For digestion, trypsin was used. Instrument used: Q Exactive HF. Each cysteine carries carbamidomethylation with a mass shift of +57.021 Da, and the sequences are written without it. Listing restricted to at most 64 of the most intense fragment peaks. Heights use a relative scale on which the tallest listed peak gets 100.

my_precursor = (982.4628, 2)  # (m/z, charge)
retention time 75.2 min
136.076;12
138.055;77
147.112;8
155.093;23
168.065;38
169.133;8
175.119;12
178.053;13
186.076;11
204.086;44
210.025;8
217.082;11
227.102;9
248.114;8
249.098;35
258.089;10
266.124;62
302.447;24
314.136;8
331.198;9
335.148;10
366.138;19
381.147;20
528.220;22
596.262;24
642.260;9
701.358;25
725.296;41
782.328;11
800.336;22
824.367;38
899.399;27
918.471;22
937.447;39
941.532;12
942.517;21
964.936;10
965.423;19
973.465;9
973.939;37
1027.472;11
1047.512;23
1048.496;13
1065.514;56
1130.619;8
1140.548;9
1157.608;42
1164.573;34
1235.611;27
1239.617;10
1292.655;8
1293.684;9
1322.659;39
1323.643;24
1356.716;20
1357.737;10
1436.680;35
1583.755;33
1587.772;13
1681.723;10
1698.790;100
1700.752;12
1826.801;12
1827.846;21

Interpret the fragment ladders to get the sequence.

Precursor record: m/z 982.4628 | charge 2+ | neutral mass 1962.911 Da.

y series (read from the C-terminus; start 19.018, water plus a proton):
y1 175.119: +156.101 = R
y2 335.148: +160.029 = C(+57.02)
y4 596.262: +261.114 = a gap (could be F + N, in either order)
y5 725.296: +129.034 = E
y6 824.367: +99.071 = V
y7 937.447: +113.080 = L/I
y8 1065.514: +128.067 = Q
y9 1164.573: +99.059 = V
y10 1235.611: +71.038 = A
y11 1322.659: +87.048 = S
y13 1583.755: +261.096 = a gap (could be C(+57.02) + T, or F + N, or M(+15.99) + N, in either order)
y14 1698.790: +115.035 = D
From: last y ion; to: whole peptide (MH+); difference: 265.13 = a gap (could be H + Q, in either order)

b ions read from the N-terminal end; the starting point is a proton (1.007):
b2 266.124: +265.117 = a gap (could be H + Q, in either order)
b3 381.147: +115.023 = D
b4 528.220: +147.073 = F
b5 642.260: +114.040 = N
b7 800.336: +158.076 = a gap (could be A + S, or G + T, in either order)
b8 899.399: +99.063 = V
b9 1027.472: +128.073 = Q
b10 1140.548: +113.076 = L/I
b11 1239.617: +99.069 = V

These steps get as far as {265.117}DFNSAVQLVE{261.114}CR, leaving the gaps open. Leu and Ile weigh the same, so both are written L.

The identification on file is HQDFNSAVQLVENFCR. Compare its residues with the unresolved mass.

265.117: HQ, 265.117 by calculation
261.114: NF, 261.111 by calculation
Calculated mass 1962.901 Da; observed 1962.911 Da.

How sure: 0.90
Matched peaks: 175.119 y1, 248.114 b2-H2O, 249.098 b2-NH3, 266.124 b2, 335.148 y2, 381.147 b3, 528.220 b4, 596.262 y4, 642.260 b5, 725.296 y5, 782.328 b7-H2O, 800.336 b7, 824.367 y6, 899.399 b8, 937.447 y7, 973.465 precursor-H2O++, 973.939 precursor-NH3++, 1027.472 b9, 1047.512 y8-H2O, 1048.496 y8-NH3, 1065.514 y8, 1140.548 b10, 1164.573 y9, 1235.611 y10, 1239.617 b11, 1322.659 y11, 1436.680 y12, 1583.755 y13, 1698.790 y14